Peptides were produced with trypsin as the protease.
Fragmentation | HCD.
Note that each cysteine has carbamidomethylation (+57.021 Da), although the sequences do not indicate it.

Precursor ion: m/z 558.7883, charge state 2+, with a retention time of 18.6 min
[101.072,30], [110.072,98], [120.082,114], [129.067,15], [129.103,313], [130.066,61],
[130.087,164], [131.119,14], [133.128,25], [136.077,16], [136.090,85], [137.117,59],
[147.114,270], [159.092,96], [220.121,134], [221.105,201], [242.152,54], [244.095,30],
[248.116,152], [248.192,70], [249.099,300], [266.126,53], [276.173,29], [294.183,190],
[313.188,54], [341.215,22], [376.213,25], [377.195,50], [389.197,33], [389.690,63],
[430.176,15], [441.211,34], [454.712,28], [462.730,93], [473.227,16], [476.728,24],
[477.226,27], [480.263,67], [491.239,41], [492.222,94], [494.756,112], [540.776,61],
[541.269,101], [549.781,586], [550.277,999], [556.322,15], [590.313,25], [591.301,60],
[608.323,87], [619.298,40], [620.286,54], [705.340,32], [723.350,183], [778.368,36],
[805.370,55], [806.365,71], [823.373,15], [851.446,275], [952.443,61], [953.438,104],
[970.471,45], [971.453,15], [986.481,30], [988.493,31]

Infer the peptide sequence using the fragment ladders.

The precursor has m/z 558.7883 and charge 2+, which gives a neutral mass of 1115.562 Da.

Take water plus a proton (19.018) as the start and read the y series from the C-terminus:
y1 147.114: +128.096 = K
y2 294.183: +147.069 = F
y3 480.263: +186.080 = W
y4 608.323: +128.060 = Q
y5 723.350: +115.027 = D
y6 851.446: +128.096 = K
The whole peptide (MH+) lies 265.12 above the last y ion, matching possibly H + Q (order not shown)

Combined: [265.12 Da]KDQWFK. These steps give only the mass of each gap.

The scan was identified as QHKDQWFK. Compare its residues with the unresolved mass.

- QH: calculated 265.117, observed 265.12
Calculated mass 1115.551 Da; observed 1115.562 Da.

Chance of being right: 0.99
Fragment matches: 550.277 = precursor-NH3++, 549.781 = precursor-H2O++, 129.103 = y1-H2O, 249.099 = b2-NH3, 851.446 = y6, 147.114 = y1, 294.183 = y2, 723.350 = y5, 130.087 = y1-NH3, 248.116 = b2-H2O, 120.082 = F immonium, 494.756 = y7++, 953.438 = b7-NH3, 110.072 = H immonium, 159.092 = W immonium, 492.222 = b4-NH3, 608.323 = y4, 806.365 = b6-NH3, 480.263 = y3, 952.443 = b7-H2O, 591.301 = y4-NH3, 620.286 = b5-NH3, 266.126 = b2, 377.195 = b3-NH3, 491.239 = b4-H2O, 619.298 = b5-H2O, 705.340 = y5-H2O, 101.072 = a1, 244.095 = int DQ, 276.173 = y2-H2O, 477.226 = b7-H2O++ 13C, 376.213 = b3-H2O, 590.313 = y4-H2O, 476.728 = b7-H2O++, 430.176 = int DQW